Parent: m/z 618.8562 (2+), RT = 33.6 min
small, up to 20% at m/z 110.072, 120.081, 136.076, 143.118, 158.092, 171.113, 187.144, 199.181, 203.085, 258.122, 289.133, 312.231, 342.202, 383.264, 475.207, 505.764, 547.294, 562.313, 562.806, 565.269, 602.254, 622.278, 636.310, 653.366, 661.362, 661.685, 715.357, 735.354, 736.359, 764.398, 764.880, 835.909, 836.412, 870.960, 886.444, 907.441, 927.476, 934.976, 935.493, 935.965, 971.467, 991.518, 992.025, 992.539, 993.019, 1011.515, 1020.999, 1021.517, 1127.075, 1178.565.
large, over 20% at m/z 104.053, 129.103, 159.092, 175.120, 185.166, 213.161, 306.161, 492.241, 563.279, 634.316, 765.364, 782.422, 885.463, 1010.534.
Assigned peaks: 175.120 = y_1 +R | 653.366 = y_5 | 782.422 = y_6 +E | 1010.534 = y_8 +DI | 505.764 = y_8++ | 562.313 = y_9++ +L | 342.202 = b_3 +ILD | 158.092 = y_1-NH3 | 764.398 = y_6-H2O | 199.181 = a_2 | 110.072 = Imm-H
What it could be:
* ILDIEHLLDR, probability 99%
Modifications: none
Chemical formula: C55H93N15O17
Calculated mass: 1235.6874 Da
Error: +8.5 ppm
Share of listed intensity explained: 17%
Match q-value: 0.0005
Protein's organism: Acididesulfobacillus acetoxydans
Precursor neutral mass: 1235.698 Da
Order not fixed by the main ion series: H6-D9
Probably mixed in: IVVAYDKTGKPITTHDLEVDGAMAAWMR, 5+, precursor 618.52. Ions: 213.161 = b_2 | 306.161 = y_2 | 312.231 = b_3 | 383.264 = b_4 | 492.241 = y_3 | 563.279 = y_4 | 634.316 = y_5 | 661.362 = b_6

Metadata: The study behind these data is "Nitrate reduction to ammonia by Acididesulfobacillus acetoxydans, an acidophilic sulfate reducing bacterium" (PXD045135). organism=Acididesulfobacillus acetoxydans. The sample: strain: DSM 29876; material: cells; medium: anoxic basal medium with glycerol and yeast extract; time: mid-exponential phase; treatment: nitrate as electron acceptor (20 mM nitrate). Proteolysis: trypsin. Peptides were fragmented with HCD and the spectra were recorded on Orbitrap Exploris 480.